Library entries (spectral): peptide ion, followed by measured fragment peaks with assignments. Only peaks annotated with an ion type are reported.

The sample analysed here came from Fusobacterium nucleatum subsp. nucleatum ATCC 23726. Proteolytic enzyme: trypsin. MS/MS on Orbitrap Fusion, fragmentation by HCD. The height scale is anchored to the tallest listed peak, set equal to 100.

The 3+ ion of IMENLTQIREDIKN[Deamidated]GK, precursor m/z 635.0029
204.135 ... 59 = y2
215.139 ... 21 = int LT
217.137 ... 98 = a2
244.093 ... 15 = int EN
245.132 ... 19 = b2
301.151 ... 15 = y3-H2O
319.162 ... 100 = y3
375.134 ... 13 = int MEN
447.257 ... 14 = y4
560.341 ... 17 = y5
651.855 ... 16 = y11++
708.397 ... 11 = y12++
765.417 ... 21 = y13++
820.934 ... 16 = y14-H2O++
821.432 ... 19 = y14-NH3++
829.939 ... 31 = y14++
895.461 ... 19 = y15++
1302.698 ... 11 = y11
Probability correct: 99%

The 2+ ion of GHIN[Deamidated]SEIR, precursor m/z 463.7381
110.071 ... 39 = Imm-H
167.093 ... 39 = a2
175.119 ... 29 = y1
195.088 ... 100 = b2
271.177 ... 10 = y2-NH3
288.204 ... 45 = y2
504.279 ... 35 = y4
619.307 ... 31 = y5
732.391 ... 45 = y6
Probability correct: 99%